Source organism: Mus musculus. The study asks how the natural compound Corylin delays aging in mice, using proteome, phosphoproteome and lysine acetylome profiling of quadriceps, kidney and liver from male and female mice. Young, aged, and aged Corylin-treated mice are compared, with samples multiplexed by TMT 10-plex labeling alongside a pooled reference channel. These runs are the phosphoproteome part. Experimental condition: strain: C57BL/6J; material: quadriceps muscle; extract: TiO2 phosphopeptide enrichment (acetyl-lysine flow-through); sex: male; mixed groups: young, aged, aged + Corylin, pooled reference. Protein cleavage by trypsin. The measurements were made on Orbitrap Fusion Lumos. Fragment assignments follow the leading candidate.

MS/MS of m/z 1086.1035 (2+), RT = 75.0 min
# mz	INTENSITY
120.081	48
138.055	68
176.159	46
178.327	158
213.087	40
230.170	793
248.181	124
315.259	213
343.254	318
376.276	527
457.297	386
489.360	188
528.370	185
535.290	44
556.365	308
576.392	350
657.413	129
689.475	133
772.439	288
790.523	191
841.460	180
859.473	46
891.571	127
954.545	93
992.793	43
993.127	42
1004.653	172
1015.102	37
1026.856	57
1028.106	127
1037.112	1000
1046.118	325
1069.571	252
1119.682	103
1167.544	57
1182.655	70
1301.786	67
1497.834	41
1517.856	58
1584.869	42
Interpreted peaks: 376.28 is y1 +K[TMT6plex], 489.36 is y2 +I, 576.39 is y3 +S, 689.48 is y4 +L, 790.52 is y5 +T, 891.57 is y6 +T, 1004.65 is y7 +L, 1119.68 is y8 +D, 343.25 is b1 +[TMT6plex]-I, 457.30 is b2 +N, 556.37 is b3 +V, 657.41 is b4 +T, 772.44 is b5 +D, 1167.54 is b8 +S[Phospho]LD, 1301.79 is y10-H3PO4, 1517.86 is y12-H3PO4, 841.46 is b6-H3PO4, 954.55 is b7-H3PO4, 1069.57 is b8-H3PO4, 1182.66 is b9-H3PO4, 1497.83 is b12-H3PO4, 1584.87 is b13-H3PO4, 315.26 is a1, 528.37 is a3, 1037.11 is precursor-H3PO4^2+, 230.17 is intact tag
Candidate: [TMT6plex]-INVTDS[Phospho]LDLTTLSIK[TMT6plex]
Posterior probability: 0.99
Modifications: a TMT 6/10/11-plex tag on the N-terminus, phosphorylation on S6 and a TMT 6/10/11-plex tag on K15
Explained intensity: 84%
Bond coverage: 13 of 14
Measured neutral mass: 2170.192 Da
Stretches of unproven order: S6-L7